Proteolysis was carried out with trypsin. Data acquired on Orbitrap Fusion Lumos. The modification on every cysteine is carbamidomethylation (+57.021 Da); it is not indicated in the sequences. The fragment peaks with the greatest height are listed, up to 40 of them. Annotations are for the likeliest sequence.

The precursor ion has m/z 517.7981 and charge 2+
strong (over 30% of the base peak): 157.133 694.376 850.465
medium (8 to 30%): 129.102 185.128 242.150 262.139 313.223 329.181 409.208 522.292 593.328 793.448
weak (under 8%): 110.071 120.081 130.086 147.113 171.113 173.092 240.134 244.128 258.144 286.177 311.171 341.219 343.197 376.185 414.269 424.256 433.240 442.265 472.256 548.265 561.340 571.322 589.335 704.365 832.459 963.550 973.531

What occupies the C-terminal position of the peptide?
Lysine (K).

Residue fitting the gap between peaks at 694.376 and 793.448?
The two peaks differ by 99.072; this matches valine (V), residue mass 99.068.

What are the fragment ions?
{"120.081": "immonium F", "129.102": "y1-H2O", "130.086": "y1-NH3", "147.113": "y1", "157.133": "a2", "171.113": "int LG", "173.092": "int TA", "185.128": "b2", "240.134": "int GVT-H2O", "242.150": "b3", "244.128": "y2-H2O", "258.144": "int GVT", "262.139": "y2", "286.177": "int TAL", "313.223": "a4", "329.181": "int GVTA", "341.219": "b4", "376.185": "int LFD", "409.208": "y3", "414.269": "a5", "424.256": "b5-H2O", "442.265": "b5", "522.292": "y4", "593.328": "y5", "694.376": "y6", "793.448": "y7", "832.459": "y8-H2O", "850.465": "y8", "963.550": "y9"}

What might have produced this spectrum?
ALGVTALFDK, confident, 99%

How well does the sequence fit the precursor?
m/z (calc) = 517.7977; error = +0.8 ppm.